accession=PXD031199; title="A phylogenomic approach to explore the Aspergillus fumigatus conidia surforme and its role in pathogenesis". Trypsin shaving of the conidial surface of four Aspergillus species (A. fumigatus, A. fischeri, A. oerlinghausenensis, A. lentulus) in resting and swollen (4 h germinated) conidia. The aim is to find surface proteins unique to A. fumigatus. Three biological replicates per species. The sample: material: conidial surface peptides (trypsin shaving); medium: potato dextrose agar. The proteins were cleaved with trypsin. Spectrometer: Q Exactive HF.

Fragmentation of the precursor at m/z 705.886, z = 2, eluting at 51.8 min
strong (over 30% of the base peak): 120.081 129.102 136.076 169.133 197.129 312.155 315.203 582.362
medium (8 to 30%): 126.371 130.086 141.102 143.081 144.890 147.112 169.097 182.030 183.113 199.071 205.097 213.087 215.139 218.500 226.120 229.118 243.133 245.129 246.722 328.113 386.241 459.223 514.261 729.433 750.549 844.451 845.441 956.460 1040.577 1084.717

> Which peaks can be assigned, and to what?
147.11 -> y1+ +K, 315.20 -> y3+ +PA, 386.24 -> y4+ +A, 582.36 -> y6+ +PV, 729.43 -> y7+ +F, 844.45 -> y8+ +D, 1040.58 -> y10+ +PV, 143.08 -> b2+ +AA, 129.10 -> y1-H2O+, 130.09 -> y1-NH3+, 312.16 -> int(DPV), 459.22 -> int(PVDF), 120.08 -> immonium F

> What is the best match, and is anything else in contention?
AAIDPVDFPVAPAK
Match probability: 99%
Competing matches: n/a

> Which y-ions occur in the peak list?
y1, y3, y4, y6, y7, y8 and y10.

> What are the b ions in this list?
b2.

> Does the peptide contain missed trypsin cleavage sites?
Missed sites: 0.